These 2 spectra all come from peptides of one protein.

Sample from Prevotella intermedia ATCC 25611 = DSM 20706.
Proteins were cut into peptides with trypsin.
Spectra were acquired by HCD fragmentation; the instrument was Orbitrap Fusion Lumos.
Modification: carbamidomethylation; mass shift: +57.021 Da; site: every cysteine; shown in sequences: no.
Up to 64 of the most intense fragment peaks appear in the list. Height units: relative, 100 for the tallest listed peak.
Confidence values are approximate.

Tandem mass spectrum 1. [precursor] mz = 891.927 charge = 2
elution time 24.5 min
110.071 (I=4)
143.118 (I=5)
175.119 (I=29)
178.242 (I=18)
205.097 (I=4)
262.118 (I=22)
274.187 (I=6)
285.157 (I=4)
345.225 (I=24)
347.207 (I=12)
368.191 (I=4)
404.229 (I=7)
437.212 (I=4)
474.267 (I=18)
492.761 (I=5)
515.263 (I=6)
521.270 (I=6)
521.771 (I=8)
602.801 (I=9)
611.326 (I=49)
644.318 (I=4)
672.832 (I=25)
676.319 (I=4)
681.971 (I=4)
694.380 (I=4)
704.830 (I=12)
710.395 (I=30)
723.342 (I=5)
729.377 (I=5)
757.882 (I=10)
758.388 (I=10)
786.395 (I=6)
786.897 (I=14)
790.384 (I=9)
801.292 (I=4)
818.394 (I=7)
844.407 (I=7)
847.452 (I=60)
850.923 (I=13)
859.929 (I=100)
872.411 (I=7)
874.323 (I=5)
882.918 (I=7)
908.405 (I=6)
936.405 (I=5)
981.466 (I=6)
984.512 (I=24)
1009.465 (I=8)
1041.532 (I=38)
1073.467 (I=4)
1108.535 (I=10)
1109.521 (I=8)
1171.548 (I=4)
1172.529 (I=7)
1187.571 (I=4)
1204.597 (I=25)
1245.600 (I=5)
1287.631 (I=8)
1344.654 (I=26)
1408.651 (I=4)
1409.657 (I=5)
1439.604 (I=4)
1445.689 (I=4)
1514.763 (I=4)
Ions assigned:
175.119 y(1)
274.187 y(2)
345.225 y(3)
474.267 y(4)
611.326 y(5)
710.395 y(6)
847.452 y(7)
984.512 y(8)
492.761 y(8)++
1041.532 y(9)
521.270 y(9)++
1204.597 y(10)
602.801 y(10)++
676.319 y(11)++
1408.651 y(12)
704.830 y(12)++
818.394 y(15)++
205.097 b(2)
262.118 b(3)
936.405 b(9)
1073.467 b(10)
1172.529 b(11)
1187.571 y(10)-NH3
1287.631 y(11)-CH4SO
644.318 y(11)-CH4SO++
1344.654 y(12)-CH4SO
672.832 y(12)-CH4SO++
1514.763 y(14)-CH4SO
786.395 y(15)-CH4SO++
515.263 b(6)-CH4SO
1009.465 b(10)-CH4SO
1108.535 b(11)-CH4SO
908.405 a(9)
859.929 parent-CH4SO++
882.918 parent-H2O++
285.157 internal-GGIG
437.212 internal-VHEA
110.071 immonium H
521.771 y(9)++ 13C
1409.657 y(12) 13C
Putative peptide: FGGIGM(ox)YGHHVHEAVR (high)

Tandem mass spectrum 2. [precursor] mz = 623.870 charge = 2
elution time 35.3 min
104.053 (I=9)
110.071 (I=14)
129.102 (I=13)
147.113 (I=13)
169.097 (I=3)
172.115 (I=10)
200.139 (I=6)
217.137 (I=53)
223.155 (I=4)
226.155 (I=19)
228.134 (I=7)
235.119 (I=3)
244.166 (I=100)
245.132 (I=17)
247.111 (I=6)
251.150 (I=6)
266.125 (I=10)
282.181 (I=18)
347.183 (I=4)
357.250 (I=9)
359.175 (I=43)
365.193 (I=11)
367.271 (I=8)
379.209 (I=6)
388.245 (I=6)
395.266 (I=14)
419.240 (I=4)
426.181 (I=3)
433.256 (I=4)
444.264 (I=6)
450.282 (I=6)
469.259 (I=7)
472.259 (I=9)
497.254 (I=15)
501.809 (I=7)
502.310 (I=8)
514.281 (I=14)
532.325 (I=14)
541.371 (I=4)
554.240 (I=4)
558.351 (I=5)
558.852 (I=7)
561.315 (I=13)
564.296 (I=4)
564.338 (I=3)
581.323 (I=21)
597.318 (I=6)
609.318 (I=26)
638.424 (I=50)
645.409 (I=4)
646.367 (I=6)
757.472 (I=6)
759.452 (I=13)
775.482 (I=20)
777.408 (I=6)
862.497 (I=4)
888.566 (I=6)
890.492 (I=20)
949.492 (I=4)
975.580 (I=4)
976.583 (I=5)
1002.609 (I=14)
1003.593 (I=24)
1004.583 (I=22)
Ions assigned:
147.113 y(1)
244.166 y(2)
357.250 y(3)
541.371 y(5)
638.424 y(6)
775.482 y(7)
388.245 y(7)++
888.566 y(8)
1002.609 y(9)
501.809 y(9)++
558.351 y(10)++
245.132 b(2)
359.175 b(3)
472.259 b(4)
609.318 b(5)
777.408 b(7)
890.492 b(8)
129.102 y(1)-H2O
226.155 y(2)-H2O
217.137 a(2)
444.264 a(4)
581.323 a(5)
862.497 a(8)
169.097 internal-PA
200.139 internal-IN-CO
223.155 internal-LH-CO
228.134 internal-IN
235.119 internal-HP
251.150 internal-LH
282.181 internal-PAL
365.193 internal-NLH
395.266 internal-PALL
419.240 internal-LHPA
104.053 immonium M
110.071 immonium H
502.310 y(9)++ 13C
Putative peptide: MINLHPALLPK (high)

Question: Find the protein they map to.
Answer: Phosphoribosylglycinamide formyltransferase (purN, A0A246EX91).

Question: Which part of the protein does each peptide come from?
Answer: MINLHPALLPK (100-110), FGGIGMYGHHVHEAVR (111-126).

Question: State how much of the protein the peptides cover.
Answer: 27 of the 193 residues, or 14%.